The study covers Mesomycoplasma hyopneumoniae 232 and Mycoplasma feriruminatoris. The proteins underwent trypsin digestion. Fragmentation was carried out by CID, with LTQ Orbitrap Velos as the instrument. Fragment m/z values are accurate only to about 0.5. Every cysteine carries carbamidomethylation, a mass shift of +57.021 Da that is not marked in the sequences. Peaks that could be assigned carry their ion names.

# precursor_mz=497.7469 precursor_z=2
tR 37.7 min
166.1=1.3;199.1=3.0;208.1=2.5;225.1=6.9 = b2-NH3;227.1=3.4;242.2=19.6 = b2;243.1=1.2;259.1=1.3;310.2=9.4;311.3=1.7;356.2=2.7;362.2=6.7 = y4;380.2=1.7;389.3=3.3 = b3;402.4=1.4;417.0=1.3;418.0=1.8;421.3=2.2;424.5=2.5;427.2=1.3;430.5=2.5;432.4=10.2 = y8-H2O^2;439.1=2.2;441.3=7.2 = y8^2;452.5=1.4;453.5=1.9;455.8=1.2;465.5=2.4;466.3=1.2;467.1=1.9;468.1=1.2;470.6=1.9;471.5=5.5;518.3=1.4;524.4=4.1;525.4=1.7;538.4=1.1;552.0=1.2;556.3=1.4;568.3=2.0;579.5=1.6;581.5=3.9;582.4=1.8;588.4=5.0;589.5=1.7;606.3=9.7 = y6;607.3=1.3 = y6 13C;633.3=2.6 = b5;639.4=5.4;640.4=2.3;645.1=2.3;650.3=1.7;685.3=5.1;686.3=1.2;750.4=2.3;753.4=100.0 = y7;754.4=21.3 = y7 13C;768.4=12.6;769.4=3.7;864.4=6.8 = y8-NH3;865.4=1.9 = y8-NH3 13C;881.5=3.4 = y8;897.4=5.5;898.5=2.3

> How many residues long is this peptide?
9 residues in total.

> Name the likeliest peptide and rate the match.
IQFEDSGAK
Confidence: probable, 95%

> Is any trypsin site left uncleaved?
None were missed.

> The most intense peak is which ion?
The peak at m/z 753.4 comes from y7, that is, the last 7 residues (FEDSGAK), charge 1+.

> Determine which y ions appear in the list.
y4, y6, y7 and y8.

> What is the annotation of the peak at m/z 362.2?
The annotation at m/z 362.2 is y4, which stands for the last 4 residues (SGAK), charge 1+.